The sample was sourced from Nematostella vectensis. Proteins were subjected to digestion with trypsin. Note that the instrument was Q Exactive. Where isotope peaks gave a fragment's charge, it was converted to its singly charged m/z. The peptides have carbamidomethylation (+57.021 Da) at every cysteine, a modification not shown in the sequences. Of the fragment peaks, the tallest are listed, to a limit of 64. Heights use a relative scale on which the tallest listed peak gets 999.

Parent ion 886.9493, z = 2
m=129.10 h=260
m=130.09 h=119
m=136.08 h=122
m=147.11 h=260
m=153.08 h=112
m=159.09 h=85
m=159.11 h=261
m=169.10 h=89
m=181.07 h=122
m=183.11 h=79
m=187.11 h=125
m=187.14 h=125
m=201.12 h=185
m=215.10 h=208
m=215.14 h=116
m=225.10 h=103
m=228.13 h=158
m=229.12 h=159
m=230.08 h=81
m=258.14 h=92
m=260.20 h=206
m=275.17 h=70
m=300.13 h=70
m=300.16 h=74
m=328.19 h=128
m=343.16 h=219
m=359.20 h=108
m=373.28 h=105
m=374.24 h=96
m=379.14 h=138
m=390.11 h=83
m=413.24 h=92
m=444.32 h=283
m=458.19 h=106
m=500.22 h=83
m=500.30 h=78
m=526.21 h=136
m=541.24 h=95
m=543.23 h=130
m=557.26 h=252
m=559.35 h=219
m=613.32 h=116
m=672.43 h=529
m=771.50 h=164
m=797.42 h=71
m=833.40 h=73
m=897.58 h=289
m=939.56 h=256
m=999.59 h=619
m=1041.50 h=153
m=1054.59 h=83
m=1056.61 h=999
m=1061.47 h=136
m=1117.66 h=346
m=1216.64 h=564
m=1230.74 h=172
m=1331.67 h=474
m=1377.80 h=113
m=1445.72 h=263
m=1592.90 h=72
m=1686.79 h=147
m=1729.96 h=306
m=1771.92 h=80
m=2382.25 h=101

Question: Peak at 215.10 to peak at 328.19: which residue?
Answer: The match is leucine or isoleucine (L/I): gap 113.09, residue mass 113.08.

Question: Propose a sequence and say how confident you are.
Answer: VDLNDCGPMVLDALIK
Match confidence: 99%

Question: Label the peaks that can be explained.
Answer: 1056.61 y10, 999.59 y9, 1216.64 y11, 672.43 y6, 1331.67 y12, 444.32 y4, 1445.72 y13, 147.11 y1, 129.10 y1-H2O, 557.26 b5, 559.35 y5, 343.16 DLN internal, 215.10 b2, 260.20 y2, 201.12 DL-CO internal, 771.50 y7, 229.12 DL internal, 228.13 LN internal, 328.19 b3, 187.11 a2, 130.09 y1-NH3, 458.19 DLND internal, 373.28 y3, 413.24 LDAL internal, 390.11 NDC internal, 230.08 ND internal, 500.30 y9²⁺, 300.16 LDA internal

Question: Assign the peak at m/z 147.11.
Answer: m/z: 147.11 | Ion: y1 | Description: the last residue (K), charge 1+